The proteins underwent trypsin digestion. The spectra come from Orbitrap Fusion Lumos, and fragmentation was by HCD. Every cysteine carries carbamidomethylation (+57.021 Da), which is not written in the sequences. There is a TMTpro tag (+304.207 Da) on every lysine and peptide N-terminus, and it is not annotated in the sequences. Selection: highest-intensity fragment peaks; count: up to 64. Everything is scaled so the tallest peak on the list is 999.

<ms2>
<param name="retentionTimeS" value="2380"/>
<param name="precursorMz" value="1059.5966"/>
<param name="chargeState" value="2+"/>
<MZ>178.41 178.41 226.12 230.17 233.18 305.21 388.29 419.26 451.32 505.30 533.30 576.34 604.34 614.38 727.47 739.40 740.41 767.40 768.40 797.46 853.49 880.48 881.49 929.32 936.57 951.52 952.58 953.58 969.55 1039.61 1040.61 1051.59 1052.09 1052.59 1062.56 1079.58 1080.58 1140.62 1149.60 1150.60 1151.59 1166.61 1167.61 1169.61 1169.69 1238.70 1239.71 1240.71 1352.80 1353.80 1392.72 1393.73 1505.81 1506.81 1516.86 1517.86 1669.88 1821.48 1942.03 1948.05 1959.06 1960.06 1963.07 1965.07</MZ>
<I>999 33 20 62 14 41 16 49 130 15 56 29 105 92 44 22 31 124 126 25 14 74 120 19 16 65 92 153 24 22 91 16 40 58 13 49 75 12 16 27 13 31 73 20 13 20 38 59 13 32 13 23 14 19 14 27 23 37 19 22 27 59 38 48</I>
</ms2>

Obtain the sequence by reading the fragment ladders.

From precursor m/z 1059.5966 and charge 2+, the neutral mass comes to 2117.179 Da.

y series, read from the C-terminus, starting from water plus a proton (19.018):
y1 451.32: +432.30 = K(+304.21)
y2 614.38: +163.06 = Y
y3 727.47: +113.09 = L/I
y5 952.58: +225.11 = a gap consistent with P + Q
y6 1039.61: +87.03 = S
y8 1238.70: +199.09 = a gap consistent with A + Q
Step from the last y ion to MH+: 879.49 = an open gap

Here is the b series, read from the N-terminus and starting from a proton (1.007):
b1 419.26: +418.25 = N with the terminal +304.21
b2 533.30: +114.04 = N
b3 604.34: +71.04 = A
b4 767.40: +163.06 = Y
b5 880.48: +113.08 = L/I
b6 951.52: +71.04 = A
b7 1079.58: +128.06 = Q
b8 1166.61: +87.03 = S

That gives NNAYLAQS{225.11}LYK; these steps do not settle the rest. Leu and Ile weigh the same, so both are written L.

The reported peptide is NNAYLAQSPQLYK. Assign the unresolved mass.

The gap of 225.11 is PQ, calculated 225.111.
The whole peptide comes to 2117.177 Da, against 2117.179 measured.

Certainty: confident
Annotation: 305.21 [whole tag], 419.26 [b1], 451.32 [y1], 505.30 [a2], 533.30 [b2], 576.34 [a3], 604.34 [b3], 614.38 [y2], 727.47 [y3], 739.40 [a4], 767.40 [b4], 880.48 [b5], 951.52 [b6], 952.58 [y5], 1039.61 [y6], 1051.59 [a7], 1062.56 [b7-NH3], 1079.58 [b7], 1166.61 [b8], 1238.70 [y8]